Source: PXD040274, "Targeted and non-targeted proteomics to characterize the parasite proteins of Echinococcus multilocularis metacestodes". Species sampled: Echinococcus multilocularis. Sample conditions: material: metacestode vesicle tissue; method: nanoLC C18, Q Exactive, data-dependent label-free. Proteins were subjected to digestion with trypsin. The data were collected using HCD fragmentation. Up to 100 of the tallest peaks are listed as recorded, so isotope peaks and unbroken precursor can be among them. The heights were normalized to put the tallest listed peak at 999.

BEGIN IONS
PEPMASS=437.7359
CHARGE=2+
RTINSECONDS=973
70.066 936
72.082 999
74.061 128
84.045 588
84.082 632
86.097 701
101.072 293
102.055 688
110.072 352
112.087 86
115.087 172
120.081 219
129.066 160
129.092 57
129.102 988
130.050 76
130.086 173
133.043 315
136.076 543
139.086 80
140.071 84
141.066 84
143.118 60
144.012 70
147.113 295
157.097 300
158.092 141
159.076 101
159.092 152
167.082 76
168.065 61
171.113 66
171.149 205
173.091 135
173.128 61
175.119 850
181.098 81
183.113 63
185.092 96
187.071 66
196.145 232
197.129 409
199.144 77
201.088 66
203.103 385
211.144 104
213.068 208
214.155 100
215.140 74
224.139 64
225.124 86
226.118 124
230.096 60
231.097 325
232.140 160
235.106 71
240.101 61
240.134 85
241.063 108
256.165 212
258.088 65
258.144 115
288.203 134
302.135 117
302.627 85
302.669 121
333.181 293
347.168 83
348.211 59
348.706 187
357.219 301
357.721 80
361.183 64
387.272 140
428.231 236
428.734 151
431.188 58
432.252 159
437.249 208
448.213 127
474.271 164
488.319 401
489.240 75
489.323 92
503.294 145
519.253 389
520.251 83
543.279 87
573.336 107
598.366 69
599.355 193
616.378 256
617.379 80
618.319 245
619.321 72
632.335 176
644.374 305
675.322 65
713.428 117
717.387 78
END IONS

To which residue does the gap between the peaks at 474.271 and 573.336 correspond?
The spacing comes out at 99.065. That corresponds to valine (V), residue mass 99.068.

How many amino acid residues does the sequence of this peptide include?
Residue count: 8.

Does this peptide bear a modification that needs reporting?
Nope.

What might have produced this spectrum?
- TEAVIEGR: probable, 90%

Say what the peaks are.
175.12 y1, 232.14 y2, 361.18 y3, 474.27 y4, 573.34 y5, 644.37 y6, 231.10 b2, 302.14 b3, 158.09 y1-NH3, 74.06 a1, 203.10 a2, 72.08 imm(V), 84.05 imm(E-H2O), 86.10 imm(L/I), 102.06 imm(E), 112.09 imm(R-NH3)
Likely co-fragmented peptide: C[Carbamidomethyl]PQTVIR (2+), giving 288.20 y2, 387.27 y3, 488.32 y4, 616.38 y5, 713.43 y6